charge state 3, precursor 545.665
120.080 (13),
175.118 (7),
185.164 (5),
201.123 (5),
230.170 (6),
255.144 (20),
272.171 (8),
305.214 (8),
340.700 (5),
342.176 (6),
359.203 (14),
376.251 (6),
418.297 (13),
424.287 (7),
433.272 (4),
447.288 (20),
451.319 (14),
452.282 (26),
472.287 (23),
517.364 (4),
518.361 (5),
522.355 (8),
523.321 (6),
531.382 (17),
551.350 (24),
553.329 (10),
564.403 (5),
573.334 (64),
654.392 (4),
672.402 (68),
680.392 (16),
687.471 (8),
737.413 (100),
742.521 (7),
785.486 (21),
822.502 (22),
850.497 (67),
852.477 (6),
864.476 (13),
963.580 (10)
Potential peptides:
1) (tmtpro)-FVEGLIVTLSPR, near certain, 99%
Cleavages seen: 11 of 11; From protein: Symplekin (Sympk, Q80X82); Stretches of unproven order: none
Peak identities:
737.413	b4
672.402	y6
850.497	b5
573.334	y5
452.282	b1
551.350	b2
472.287	y4
822.502	a5
785.486	y7
255.144	y2-NH3
680.392	b3
359.203	y3
120.080	imm(F)
963.580	b6
272.171	y2
305.214	tag ion
424.287	a1
175.118	y1
342.176	y3-NH3
201.123	internal VT
654.392	y6-H2O

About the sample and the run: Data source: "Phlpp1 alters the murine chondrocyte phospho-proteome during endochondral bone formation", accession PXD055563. Sample organism: Mus musculus. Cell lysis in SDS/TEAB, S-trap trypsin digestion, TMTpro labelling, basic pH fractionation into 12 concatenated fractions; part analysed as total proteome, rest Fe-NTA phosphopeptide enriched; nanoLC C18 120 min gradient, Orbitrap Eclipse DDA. Sample details: material: chondrocytes; extract: total protein (unenriched); fraction: 11. The proteins were cleaved with trypsin.